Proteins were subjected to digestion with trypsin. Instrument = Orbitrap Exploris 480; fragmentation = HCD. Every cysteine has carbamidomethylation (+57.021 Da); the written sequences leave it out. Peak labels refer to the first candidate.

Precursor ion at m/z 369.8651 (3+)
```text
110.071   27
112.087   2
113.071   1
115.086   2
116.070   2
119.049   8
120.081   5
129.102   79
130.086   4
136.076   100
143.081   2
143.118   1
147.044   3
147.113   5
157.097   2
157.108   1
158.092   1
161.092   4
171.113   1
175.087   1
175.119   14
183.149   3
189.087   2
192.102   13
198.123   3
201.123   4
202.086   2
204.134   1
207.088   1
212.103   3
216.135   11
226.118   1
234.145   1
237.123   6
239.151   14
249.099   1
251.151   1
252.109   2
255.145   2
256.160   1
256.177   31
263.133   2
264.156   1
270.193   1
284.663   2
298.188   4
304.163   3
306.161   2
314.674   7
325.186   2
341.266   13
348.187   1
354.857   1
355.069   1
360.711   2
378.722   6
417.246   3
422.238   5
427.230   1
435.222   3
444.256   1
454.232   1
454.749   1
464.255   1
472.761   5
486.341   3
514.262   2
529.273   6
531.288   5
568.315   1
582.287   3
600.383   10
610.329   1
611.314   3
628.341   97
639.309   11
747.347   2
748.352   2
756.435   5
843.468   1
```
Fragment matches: 175.119 = y1, 304.163 = y2, 417.246 = y3, 531.288 = y4, 628.341 = y5, 314.674 = y5²⁺, 756.435 = y6, 378.722 = y6²⁺, 843.468 = y7, 422.238 = y7²⁺, 472.761 = y8²⁺, 157.108 = y1-H2O, 158.092 = y1-NH3, 514.262 = y4-NH3, 610.329 = y5-H2O, 611.314 = y5-NH3, 306.161 = y5-NH3²⁺, 237.123 = a2, 161.092 = TS-CO internal, 189.087 = TS internal, 198.123 = SK-H2O internal, 212.103 = PN internal, 216.135 = SK internal, 325.186 = PNL internal, 427.230 = SKPN internal, 454.232 = PNLE internal, 112.087 = R-NH3 immonium, 136.076 = Y immonium
Peptide: YTSKPNLER
Assignment confidence: 0.99
Mods: none
Explained intensity: 50%
Backbone bonds with an ion: 8 of 8
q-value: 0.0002
Residues the ladder does not order: none